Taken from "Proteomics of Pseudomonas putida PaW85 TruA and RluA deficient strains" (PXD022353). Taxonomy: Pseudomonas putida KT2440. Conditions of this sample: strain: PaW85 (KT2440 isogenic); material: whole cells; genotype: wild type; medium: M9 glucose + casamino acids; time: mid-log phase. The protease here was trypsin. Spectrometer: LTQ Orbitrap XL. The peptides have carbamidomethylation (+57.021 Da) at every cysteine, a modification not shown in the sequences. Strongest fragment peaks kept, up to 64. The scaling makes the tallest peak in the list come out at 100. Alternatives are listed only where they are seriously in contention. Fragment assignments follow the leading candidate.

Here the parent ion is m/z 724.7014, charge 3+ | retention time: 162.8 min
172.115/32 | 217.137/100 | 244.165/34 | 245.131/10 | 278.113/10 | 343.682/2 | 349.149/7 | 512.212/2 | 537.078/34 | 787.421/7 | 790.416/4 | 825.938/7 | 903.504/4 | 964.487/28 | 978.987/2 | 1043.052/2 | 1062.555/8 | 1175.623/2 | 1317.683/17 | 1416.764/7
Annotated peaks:
217.137,a2
244.165,y2
245.131,b2
278.113,internal GGY
349.149,internal GGYA
790.416,y14++
825.938,y15++
903.504,y8
964.487,y18++
1317.683,y12
1416.764,y13
Sequence: MIGGYAYVDAEVTKDTTLPK (0.90)
Modifications: none | Formula: C97H154N22O32S | Precursor mass error: +0.2 ppm | Share of listed intensity explained: 72% | Bonds covered: 7 of 19 | From protein: Metal-pseudopaline receptor CntO (PP_3155, Q88I46) | Measured neutral mass: 2171.082 Da | Order not shown by the fragments: M1-I2, G3-Y5, D9-V12, T13-L18, P19-K20